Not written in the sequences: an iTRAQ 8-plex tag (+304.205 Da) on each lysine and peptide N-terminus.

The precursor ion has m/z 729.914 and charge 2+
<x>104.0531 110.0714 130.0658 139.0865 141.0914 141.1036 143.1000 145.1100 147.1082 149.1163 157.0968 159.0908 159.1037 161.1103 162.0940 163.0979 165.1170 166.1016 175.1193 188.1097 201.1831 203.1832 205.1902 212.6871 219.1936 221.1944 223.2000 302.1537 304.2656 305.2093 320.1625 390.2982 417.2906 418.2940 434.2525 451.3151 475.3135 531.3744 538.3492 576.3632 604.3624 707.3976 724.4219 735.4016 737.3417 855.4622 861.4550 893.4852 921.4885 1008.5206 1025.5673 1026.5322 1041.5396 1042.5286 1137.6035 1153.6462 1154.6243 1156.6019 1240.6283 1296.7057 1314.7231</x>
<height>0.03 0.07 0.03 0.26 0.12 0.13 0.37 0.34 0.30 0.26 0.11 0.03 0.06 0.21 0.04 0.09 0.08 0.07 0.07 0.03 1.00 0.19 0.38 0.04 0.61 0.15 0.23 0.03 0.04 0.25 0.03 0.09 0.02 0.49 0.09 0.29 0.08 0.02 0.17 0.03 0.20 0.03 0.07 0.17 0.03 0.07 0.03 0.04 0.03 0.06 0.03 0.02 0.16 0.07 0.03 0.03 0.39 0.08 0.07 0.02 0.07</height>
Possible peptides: {"LGEMWSK": 0.99}
Modified residues: only the fixed ones
Molecular formula: C52[13C]14H107N15[15N]2O17S
Calculated mass: 1457.8162 Da
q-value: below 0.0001
From protein: HMG box domain-containing protein (A0A3Q1I3G9)
Residues: 115-121
Organism: Acanthochromis polyacanthus
Order taken from the database: none
What each peak is: b1 (418.2940); y1 (451.3151); tag ion (305.2093); b3 (604.3624); b4 (735.4016); y2 (538.3492); y6 (1041.5396); a1 (390.2982); b2 (475.3135); y4 (855.4622); y3 (724.4219); b6 (1008.5206); a5 (893.4852); W immonium (159.0908); a3 (576.3632); M immonium (104.0531); y3-17 (707.3976); b5 (921.4885)

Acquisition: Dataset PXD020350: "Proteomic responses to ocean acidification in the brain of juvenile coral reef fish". Species of origin: Acanthochromis polyacanthus. Sample conditions: material: whole brain; time: juvenile, 5 weeks old; extract: protein, tryptic peptides, SCX fractionated; mixed channels: control and elevated CO2 (short-term, long-term, inter-generational) for sensitive and tolerant parental phenotypes. Proteolysis was carried out with trypsin. Acquired on Q Exactive HF.